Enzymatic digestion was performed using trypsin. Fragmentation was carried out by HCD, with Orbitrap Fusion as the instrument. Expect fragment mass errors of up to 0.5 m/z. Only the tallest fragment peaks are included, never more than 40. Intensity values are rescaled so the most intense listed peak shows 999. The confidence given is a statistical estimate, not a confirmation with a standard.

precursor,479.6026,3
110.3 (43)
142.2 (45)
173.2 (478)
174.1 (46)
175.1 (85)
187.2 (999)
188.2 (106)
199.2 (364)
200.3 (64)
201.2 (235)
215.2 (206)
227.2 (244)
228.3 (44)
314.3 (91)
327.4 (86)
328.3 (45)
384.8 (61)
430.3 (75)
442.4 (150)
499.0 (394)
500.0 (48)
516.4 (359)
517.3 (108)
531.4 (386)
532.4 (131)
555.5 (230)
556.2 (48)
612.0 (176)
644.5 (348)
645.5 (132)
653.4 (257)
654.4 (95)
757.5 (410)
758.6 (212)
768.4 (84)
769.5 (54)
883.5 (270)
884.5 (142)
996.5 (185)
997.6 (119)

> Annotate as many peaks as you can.
- imm. H, 110.3
- y1, 175.1
- a2, 187.2
- b2, 215.2
- b3, 328.3
- y6^2+, 384.8
- y7^2+, 442.4
- y8^2+, 499.0
- y4, 516.4
- y4 iso1, 517.3
- y9^2+, 555.5
- y10^2+, 612.0
- y5, 653.4
- y5 iso1, 654.4
- y6, 768.4
- y6 iso1, 769.5
- y7, 883.5
- y7 iso1, 884.5
- y8, 996.5
- y8 iso1, 997.6

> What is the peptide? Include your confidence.
TILLIDDHPMLR [99%]

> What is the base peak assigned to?
What appears at m/z 187.2 is a2, namely the first 2 residues (TI), charge 1+, minus CO.

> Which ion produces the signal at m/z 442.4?
Ion y7^2+ is the peak at m/z 442.4: the last 7 residues (DDHPMLR), charge 2+.

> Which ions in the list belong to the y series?
y1, y4, y5, y6, y7, y8, y9 and y10.